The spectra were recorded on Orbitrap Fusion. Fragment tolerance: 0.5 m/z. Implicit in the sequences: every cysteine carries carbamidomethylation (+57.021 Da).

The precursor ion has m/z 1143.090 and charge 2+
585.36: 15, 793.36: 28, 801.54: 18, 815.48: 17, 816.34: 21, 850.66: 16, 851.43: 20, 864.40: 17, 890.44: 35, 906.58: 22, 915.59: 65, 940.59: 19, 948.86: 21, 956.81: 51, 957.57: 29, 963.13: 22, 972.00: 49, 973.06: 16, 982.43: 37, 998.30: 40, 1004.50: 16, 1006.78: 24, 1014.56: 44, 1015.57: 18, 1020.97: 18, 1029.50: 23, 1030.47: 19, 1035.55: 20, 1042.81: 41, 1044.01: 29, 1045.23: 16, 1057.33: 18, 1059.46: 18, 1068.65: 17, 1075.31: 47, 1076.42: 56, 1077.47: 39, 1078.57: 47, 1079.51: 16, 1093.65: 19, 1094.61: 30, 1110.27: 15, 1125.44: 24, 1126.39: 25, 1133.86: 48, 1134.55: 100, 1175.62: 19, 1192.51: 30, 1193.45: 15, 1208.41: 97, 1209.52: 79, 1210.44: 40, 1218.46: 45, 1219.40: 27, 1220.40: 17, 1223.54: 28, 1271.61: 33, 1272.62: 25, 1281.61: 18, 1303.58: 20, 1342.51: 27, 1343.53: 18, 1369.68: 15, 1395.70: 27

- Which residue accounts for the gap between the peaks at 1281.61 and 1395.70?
  The spacing of 114.09 matches asparagine (N), whose residue mass is 114.04.

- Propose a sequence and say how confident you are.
    EQDQR[+10.0083]PLHPVANPHAEISTK[+8.0142] | 0.99

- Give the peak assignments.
  y5+	585.36
y7+	793.36
y8+	890.44
y9+	1004.50
y10+	1075.31
y12+	1271.61
y19++	1078.57
b11+	1281.61
b12+	1395.70
b16++	915.59
b17++	972.00
b9-NH3+	1094.61
b10-H2O+	1192.51
b8+ or y18++	1014.56
precursor-H2O++	1133.86
b10-H2O+ isotope	1193.45
y12+ isotope	1272.62

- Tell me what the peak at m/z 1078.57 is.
  The ion at m/z 1078.57 is y19++, corresponding to the last 19 residues (QDQRPLHPVANPHAEISTK), charge 2+.

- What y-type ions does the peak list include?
  y5, y7, y8, y9, y10, y12 and y19.

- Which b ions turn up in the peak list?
  b11, b12, b16 and b17.

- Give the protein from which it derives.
  Cell growth-regulating nucleolar protein (LYAR, Q9NX58), residues 149 to 168.